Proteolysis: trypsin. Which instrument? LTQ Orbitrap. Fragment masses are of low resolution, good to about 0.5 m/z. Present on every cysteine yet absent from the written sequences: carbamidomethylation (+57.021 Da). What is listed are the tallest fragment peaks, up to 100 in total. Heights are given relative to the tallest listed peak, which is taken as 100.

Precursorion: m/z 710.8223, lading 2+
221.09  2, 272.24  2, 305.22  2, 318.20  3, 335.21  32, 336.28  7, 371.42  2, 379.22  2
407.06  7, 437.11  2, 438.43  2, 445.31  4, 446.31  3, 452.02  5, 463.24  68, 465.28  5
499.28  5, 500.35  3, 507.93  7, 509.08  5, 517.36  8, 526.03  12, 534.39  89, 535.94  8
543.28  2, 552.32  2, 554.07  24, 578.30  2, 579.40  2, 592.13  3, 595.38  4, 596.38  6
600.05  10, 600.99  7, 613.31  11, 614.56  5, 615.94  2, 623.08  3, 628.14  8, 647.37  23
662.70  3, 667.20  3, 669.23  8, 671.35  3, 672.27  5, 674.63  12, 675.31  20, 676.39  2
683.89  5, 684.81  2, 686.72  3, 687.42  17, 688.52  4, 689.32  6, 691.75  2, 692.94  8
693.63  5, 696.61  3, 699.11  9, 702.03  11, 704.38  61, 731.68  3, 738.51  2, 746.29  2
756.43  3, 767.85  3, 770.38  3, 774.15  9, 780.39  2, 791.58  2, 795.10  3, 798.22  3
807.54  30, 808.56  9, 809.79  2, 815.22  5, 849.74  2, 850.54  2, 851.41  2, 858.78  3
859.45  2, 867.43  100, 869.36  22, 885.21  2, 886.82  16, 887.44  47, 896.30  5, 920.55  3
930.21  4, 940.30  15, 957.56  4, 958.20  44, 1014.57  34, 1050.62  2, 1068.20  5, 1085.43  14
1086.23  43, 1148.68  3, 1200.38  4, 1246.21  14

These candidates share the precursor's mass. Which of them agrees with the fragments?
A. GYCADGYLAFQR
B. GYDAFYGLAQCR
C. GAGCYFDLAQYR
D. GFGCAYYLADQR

Chosen: B (GYDAFYGLAQCR). The matched b and y ions number 5 for A, 20 for B, 2 for C and 2 for D.

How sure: 0.99
Fragment assignments: {"867.43": "y7", "534.39": "y4", "463.24": "y3", "704.38": "y6", "887.44": "b8", "958.20": "b9", "1014.57": "y8", "335.21": "y2", "554.07": "b5", "647.37": "y5", "869.36": "b8-H2O", "687.42": "y6-NH3", "940.30": "b9-H2O", "1085.43": "y9", "702.03": "p-H2O++", "774.15": "b7", "699.11": "b6-H2O", "407.06": "b4", "688.52": "y6-NH3 M+1", "445.31": "y3-H2O", "756.43": "b7-H2O", "221.09": "b2", "379.22": "a4"}